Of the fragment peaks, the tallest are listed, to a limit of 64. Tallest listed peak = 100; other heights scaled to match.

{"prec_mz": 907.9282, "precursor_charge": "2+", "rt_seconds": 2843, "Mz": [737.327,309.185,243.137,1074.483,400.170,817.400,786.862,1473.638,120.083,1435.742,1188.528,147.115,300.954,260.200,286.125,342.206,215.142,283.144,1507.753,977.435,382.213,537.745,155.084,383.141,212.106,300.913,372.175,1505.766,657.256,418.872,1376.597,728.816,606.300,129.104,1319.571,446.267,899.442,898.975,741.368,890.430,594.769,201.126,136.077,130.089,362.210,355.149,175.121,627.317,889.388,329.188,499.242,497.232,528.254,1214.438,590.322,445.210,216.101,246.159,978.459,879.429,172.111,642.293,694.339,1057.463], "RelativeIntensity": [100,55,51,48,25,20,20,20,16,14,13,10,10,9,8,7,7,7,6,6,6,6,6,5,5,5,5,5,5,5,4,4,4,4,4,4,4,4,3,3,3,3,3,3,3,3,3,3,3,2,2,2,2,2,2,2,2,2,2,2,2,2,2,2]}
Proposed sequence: LEVPGMNPC[Carbamidomethyl]PNC[Carbamidomethyl]GELK (prob. 99%)
Elemental formula: C75H123N21O25S3; Monoisotopic mass: 1813.8161 Da; Matched intensity: 67%; Backbone bonds with an ion: 12 of 15; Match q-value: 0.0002; Order taken from the database: L1-E2, P10-N11, G13-E14
What each peak is:
ion	m/z
y(1)+	147.115
y(2)+	260.200
y(4)+	446.267
y(5)+	606.300
y(7)+	817.400
y(8)+	977.435
y(9)+	1074.483
y(9)++	537.745
y(10)+	1188.528
y(10)++	594.769
y(11)+	1319.571
y(12)+	1376.597
y(13)+	1473.638
y(13)++	737.327
y(14)++	786.862
b(2)+	243.137
b(3)+	342.206
b(7)+	741.368
y(1)-H2O+	129.104
y(1)-NH3+	130.089
y(9)-NH3+	1057.463
y(13)-NH3++	728.816
a(2)+	215.142
int PG	155.084
int NP	212.106
int PGM	286.125
int PC[Carbamidomethyl]P	355.149
int PGMN	400.170
int PGMNPC[Carbamidomethyl]	657.256

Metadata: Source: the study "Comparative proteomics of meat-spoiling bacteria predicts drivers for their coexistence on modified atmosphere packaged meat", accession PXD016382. Experimental condition: material: bacterial cells; medium: meat simulation medium; time: exponential growth phase. Digestion enzyme: trypsin. Instrument: Q Exactive HF-X; fragmentation: HCD.